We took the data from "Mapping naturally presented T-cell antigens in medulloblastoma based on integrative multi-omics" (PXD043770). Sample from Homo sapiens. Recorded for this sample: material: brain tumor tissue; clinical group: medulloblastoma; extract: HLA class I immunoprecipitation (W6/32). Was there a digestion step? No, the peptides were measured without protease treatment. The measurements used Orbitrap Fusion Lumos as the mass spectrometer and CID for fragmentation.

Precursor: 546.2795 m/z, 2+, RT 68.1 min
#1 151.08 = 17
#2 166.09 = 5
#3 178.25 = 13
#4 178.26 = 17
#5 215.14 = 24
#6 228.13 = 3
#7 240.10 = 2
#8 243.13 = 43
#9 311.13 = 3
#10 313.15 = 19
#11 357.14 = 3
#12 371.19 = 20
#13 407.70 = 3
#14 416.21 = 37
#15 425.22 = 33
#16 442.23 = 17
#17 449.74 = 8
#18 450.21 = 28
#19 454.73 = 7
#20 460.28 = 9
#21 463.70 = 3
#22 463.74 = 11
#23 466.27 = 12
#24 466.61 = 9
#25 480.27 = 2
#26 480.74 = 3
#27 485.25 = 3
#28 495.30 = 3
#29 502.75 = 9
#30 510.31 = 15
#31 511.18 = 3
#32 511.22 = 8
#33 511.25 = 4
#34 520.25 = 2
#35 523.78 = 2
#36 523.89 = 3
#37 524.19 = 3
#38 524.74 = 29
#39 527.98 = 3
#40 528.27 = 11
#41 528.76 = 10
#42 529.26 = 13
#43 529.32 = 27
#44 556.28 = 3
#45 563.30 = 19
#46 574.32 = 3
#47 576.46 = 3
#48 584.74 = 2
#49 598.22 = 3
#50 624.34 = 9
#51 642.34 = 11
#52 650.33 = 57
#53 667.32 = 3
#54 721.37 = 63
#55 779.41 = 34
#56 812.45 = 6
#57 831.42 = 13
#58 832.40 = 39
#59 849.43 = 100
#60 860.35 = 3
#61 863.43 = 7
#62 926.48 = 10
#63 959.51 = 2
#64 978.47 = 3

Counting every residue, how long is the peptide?
9 amino acid residues.

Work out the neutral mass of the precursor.
The expression (m/z − 1.00728) × 2 evaluates to 1090.544 Da.

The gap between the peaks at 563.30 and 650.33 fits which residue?
Observed difference: 87.03. Matching residue: serine (S). Residue mass: 87.03.

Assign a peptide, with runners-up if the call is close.
LEQASLHFF (prob. 99%)

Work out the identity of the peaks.
| m/z | ion |
|---|---|
| 166.09 | y1 |
| 313.15 | y2 |
| 450.21 | y3 |
| 563.30 | y4 |
| 650.33 | y5 |
| 721.37 | y6 |
| 849.43 | y7 |
| 425.22 | y7^2 |
| 978.47 | y8 |
| 243.13 | b2 |
| 371.19 | b3 |
| 442.23 | b4 |
| 529.26 | b5 |
| 642.34 | b6 |
| 779.41 | b7 |
| 926.48 | b8 |
| 463.74 | b8^2 |
| 831.42 | y7-H2O |
| 832.40 | y7-NH3 |
| 416.21 | y7-H2O^2 |
| 511.25 | b5-H2O |
| 624.34 | b6-H2O |
| 454.73 | b8-H2O^2 |
| 215.14 | a2 |
| 485.25 | int SLHF |

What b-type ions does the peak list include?
b2, b3, b4, b5, b6, b7 and b8.

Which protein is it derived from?
Coagulation factor XIII A chain (F13A1, P00488), residues 600 to 608.

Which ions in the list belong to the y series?
y1, y2, y3, y4, y5, y6, y7 and y8.